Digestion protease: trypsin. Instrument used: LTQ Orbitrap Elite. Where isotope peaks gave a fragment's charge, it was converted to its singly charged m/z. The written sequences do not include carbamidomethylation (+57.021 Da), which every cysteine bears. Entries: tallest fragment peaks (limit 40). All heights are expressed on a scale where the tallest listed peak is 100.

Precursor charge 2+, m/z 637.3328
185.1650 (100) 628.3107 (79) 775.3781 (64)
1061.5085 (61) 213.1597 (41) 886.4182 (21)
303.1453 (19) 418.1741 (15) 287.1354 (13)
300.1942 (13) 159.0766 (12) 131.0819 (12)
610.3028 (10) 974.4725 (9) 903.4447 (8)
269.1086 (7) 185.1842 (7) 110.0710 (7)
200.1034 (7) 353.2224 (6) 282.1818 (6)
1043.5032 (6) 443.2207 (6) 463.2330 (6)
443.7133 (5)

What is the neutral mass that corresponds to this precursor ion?
The calculation (m/z − 1.00728) × 2 returns 1272.651 Da.

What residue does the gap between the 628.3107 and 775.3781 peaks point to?
The residue mass of phenylalanine (F) is 147.0684, which matches the gap of 147.0674.

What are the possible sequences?
LVSAQFPIDHF, probability 0.99

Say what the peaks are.
110.0710 -> immonium H; 131.0819 -> SA-CO internal; 159.0766 -> SA internal; 185.1650 -> a2; 200.1034 -> AQ internal; 213.1597 -> b2; 282.1818 -> b3-H2O; 287.1354 -> SAQ internal; 300.1942 -> b3; 303.1453 -> y2; 353.2224 -> b4-H2O; 418.1741 -> y3; 443.2207 -> y7-H2O^2+; 443.7133 -> y7-NH3^2+; 463.2330 -> PIDH internal; 610.3028 -> y5-H2O; 628.3107 -> y5; 775.3781 -> y6; 886.4182 -> y7-NH3; 903.4447 -> y7; 974.4725 -> y8; 1043.5032 -> y9-H2O; 1061.5085 -> y9

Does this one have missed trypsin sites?
Zero missed sites.